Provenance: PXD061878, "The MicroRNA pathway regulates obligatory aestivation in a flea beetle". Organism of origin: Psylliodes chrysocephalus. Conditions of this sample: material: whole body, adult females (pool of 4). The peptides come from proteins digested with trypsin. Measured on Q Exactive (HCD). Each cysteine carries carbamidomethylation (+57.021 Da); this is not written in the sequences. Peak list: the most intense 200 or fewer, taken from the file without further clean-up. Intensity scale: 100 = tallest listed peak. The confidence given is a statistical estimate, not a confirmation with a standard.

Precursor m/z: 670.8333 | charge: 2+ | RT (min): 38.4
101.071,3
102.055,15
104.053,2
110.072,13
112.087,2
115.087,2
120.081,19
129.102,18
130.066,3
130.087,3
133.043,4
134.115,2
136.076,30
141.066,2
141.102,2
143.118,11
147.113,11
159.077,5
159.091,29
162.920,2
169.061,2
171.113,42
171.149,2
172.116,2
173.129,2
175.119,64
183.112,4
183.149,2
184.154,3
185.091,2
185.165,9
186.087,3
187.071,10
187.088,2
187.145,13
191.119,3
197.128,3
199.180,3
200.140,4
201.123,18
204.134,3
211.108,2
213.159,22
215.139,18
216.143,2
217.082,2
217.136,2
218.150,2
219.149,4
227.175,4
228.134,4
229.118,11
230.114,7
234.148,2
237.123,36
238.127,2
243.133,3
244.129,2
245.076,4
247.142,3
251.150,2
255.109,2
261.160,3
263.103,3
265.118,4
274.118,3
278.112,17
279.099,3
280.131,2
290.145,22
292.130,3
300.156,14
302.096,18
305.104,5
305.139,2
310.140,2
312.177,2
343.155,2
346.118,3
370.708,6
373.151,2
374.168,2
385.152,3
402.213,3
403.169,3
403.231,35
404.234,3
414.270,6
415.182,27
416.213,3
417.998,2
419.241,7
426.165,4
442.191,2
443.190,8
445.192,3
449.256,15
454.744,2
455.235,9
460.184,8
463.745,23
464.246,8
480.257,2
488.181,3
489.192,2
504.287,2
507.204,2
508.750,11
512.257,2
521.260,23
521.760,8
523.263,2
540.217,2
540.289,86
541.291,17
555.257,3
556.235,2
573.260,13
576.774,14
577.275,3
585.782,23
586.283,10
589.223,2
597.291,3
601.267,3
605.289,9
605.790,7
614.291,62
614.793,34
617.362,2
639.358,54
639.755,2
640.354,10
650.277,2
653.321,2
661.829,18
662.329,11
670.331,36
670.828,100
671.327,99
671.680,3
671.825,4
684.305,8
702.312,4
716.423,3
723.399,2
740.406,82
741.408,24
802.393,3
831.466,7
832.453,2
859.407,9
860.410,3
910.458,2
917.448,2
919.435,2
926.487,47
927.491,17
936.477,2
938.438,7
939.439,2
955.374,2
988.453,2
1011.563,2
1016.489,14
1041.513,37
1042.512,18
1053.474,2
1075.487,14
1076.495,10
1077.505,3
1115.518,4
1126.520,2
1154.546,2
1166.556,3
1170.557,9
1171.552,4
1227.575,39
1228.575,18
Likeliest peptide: IGEDWTVHLDR
Estimated confidence: 99%
Elemental formula: C59H89N17O19; Monoisotopic mass: 1339.6521 Da; Backbone bonds with an ion: 10 of 10; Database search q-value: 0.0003; Source protein: Alpha-1,4 glucan phosphorylase (PSYICH_LOCUS817, A0A9P0CIF6); Location: 508-518; Measured neutral mass: 1339.652 Da; Residues whose order the peaks leave open: none
Peak annotations:
* 102.055 = imm(E)
* 110.072 = imm(H)
* 112.087 = imm(R-NH3)
* 143.118 = a_2
* 159.077 = int(GE-CO)
* 159.091 = imm(W)
* 169.061 = int(GE-H2O)
* 171.113 = b_2
* 172.116 = b_2 isotope
* 173.129 = int(TV-CO)
* 175.119 = y_1
* 183.112 = int(TV-H2O)
* 187.071 = int(GE)
* 201.123 = int(TV)
* 217.082 = int(ED-CO)
* 229.118 = int(LD)
* 245.076 = int(ED)
* 251.150 = int(HL)
* 290.145 = y_2
* 300.156 = b_3
* 302.096 = int(GED)
* 370.708 = y_6²⁺
* 403.231 = y_3
* 404.234 = y_3 isotope
* 415.182 = b_4
* 454.744 = y_7-H2O²⁺
* 455.235 = y_7-NH3²⁺
* 463.745 = y_7²⁺
* 464.246 = y_7²⁺ isotope
* 488.181 = int(GEDW)
* 512.257 = y_8-H2O²⁺
* 521.260 = y_8²⁺
* 521.760 = y_8²⁺ isotope
* 523.263 = y_4-NH3
* 540.289 = y_4
* 541.291 = y_4 isotope
* 576.774 = y_9-H2O²⁺
* 577.275 = y_9-H2O²⁺ isotope
* 585.782 = y_9²⁺
* 586.283 = y_9²⁺ isotope
* 601.267 = b_5
* 605.289 = y_10-H2O²⁺
* 605.790 = y_10-H2O²⁺ isotope
* 614.291 = y_10²⁺
* 614.793 = y_10²⁺ isotope
* 639.358 = y_5
* 661.829 = precursor-H2O²⁺
* 662.329 = precursor-H2O²⁺ isotope
* 684.305 = b_6-H2O
* 702.312 = b_6
* 740.406 = y_6
* 741.408 = y_6 isotope
* 926.487 = y_7
* 927.491 = y_7 isotope
* 938.438 = b_8
* 939.439 = b_8 isotope
* 1041.513 = y_8
* 1042.512 = y_8 isotope
* 1166.556 = b_10
* 1170.557 = y_9
* 1171.552 = y_9 isotope
* 1227.575 = y_10
* 1228.575 = y_10 isotope